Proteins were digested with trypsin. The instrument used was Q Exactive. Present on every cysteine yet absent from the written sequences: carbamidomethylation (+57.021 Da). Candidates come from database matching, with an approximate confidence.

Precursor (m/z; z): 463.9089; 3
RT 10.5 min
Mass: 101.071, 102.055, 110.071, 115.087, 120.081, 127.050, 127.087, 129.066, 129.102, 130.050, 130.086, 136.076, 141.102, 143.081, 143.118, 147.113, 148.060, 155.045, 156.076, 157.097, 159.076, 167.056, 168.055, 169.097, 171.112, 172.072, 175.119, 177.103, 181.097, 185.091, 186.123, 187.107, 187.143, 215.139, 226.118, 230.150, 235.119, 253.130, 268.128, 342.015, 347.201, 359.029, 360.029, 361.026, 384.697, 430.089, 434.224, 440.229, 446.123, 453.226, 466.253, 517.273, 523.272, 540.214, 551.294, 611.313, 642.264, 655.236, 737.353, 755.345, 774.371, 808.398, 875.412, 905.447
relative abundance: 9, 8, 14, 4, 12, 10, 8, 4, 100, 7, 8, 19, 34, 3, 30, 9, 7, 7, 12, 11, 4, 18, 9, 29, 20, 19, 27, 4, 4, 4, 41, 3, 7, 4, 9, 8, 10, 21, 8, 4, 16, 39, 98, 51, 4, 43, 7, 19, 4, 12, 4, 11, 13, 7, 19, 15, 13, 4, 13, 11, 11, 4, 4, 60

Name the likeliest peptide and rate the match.
1. APSTKPAGEGFATR (0.99)

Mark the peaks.
905.447: y9, 141.102: a2, 169.097: b2, 175.119: y1, 440.229: y13^3+, 551.294: y5, 347.201: y3, 611.313: y12^2+, 737.353: y7, 453.226: y9^2+, 120.081: F immonium, 517.273: y10^2+, 226.118: int PAG, 102.055: E immonium, 808.398: y8